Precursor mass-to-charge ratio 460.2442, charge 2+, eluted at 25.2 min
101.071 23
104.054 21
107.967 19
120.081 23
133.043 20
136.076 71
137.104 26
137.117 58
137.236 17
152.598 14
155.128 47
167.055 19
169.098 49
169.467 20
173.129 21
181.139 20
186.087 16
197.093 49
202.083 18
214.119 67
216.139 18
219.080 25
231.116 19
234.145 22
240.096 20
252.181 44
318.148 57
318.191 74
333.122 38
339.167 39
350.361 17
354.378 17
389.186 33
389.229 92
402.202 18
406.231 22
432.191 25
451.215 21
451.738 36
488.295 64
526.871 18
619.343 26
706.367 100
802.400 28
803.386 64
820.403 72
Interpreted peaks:
* 104.054 = immonium M
* 136.076 = immonium Y
* 137.117 = y1-H2O
* 155.128 = y1
* 197.093 = b2-NH3
* 202.083 = int. NS
* 214.119 = b2
* 219.080 = int. SM
* 231.116 = int. MV
* 318.148 = int. SMV
* 318.191 = y2
* 333.122 = int. NSM
* 389.186 = int. SMVA
* 389.229 = y3
* 402.202 = y7-NH3++
* 432.191 = b4
* 451.738 = precursor-NH3++
* 488.295 = y4
* 619.343 = y5
* 706.367 = y6
* 802.400 = y7-H2O
* 803.386 = y7-NH3
* 820.403 = y7
Candidate: VNSMVAYK(+8.01), confident, 99%
Modified residues: a heavy SILAC label on K8
Chemical formula: C34[13C]6H66N8[15N]2O12S
Calculated monoisotopic mass: 918.4724 Da
Error: +1.5 ppm
Matched intensity: 68%
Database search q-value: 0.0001
From protein: Mitotic spindle assembly checkpoint protein MAD2A (MAD2L1, Q13257)
Taxon: Homo sapiens
Observed mass: 918.474 Da
Order not fixed by the main ion series: none

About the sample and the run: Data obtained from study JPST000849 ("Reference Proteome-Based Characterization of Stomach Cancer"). Sampled organism(s): Homo sapiens. The protease here was trypsin. Spectra from Q Exactive, fragmentation method HCD.